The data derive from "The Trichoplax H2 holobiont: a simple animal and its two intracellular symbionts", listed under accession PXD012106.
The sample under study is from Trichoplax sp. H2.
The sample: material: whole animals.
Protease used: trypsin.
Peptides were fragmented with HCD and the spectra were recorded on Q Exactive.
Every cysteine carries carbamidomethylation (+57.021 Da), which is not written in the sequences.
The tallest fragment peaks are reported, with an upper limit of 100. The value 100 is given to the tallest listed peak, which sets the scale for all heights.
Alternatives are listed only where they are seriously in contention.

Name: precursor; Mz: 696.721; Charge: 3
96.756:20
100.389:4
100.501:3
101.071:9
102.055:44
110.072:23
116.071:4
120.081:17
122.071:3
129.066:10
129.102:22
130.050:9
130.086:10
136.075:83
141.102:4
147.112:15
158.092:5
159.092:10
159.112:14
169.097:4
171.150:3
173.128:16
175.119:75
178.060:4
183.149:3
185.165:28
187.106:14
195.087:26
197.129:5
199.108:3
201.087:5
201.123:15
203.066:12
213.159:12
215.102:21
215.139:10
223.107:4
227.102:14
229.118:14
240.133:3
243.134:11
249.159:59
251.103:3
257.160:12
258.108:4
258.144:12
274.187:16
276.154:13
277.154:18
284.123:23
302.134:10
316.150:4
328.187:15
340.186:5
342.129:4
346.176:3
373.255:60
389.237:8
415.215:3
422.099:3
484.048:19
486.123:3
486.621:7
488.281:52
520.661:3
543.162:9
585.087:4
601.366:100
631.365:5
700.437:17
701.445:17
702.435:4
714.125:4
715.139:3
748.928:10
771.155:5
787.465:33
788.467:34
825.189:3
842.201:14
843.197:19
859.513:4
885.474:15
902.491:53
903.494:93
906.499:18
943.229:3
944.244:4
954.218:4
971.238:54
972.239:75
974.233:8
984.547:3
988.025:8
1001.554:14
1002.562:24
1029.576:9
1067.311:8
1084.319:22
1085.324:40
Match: IYSLDPELKDALVEIIEK, 90%
Molecular formula: C96H158N20O31 | Calculated monoisotopic mass: 2087.1402 Da | Intensity explained: 20% | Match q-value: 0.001 | Source protein: AP-3 complex subunit beta (TRIADDRAFT_30877, B3S805)
Marked peaks: 136.075 imm. Y; 249.159 a2; 102.055 imm. E; 129.102 y1-H2O; 906.499 y16²⁺; 277.154 b2; 147.112 y1; 276.154 y2; 258.144 y2-H2O; 130.086 y1-NH3; 748.928 y13²⁺; 1029.576 y9; 389.237 y3; 988.025 y17²⁺; 631.365 y5; 346.176 b3-H2O